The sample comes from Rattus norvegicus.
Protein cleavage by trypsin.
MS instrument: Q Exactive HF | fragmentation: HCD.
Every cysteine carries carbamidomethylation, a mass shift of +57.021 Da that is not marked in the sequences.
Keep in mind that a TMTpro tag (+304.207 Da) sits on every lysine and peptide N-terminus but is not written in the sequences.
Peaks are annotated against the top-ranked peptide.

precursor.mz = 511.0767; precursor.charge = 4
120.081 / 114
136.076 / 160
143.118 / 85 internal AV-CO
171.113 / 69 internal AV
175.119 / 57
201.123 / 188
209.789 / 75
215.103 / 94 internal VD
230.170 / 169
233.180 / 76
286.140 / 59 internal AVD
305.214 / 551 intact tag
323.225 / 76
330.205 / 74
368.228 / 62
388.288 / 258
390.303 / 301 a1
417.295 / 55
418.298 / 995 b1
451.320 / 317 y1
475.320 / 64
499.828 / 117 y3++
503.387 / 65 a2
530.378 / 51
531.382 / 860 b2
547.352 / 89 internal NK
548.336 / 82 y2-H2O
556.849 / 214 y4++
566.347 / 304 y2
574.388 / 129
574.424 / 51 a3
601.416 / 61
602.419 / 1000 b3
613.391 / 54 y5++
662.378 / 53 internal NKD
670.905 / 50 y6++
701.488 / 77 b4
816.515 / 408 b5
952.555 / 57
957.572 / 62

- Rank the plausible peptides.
  IIAVDINKDK [98%]

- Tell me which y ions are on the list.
  y1, y2, y3, y4, y5 and y6.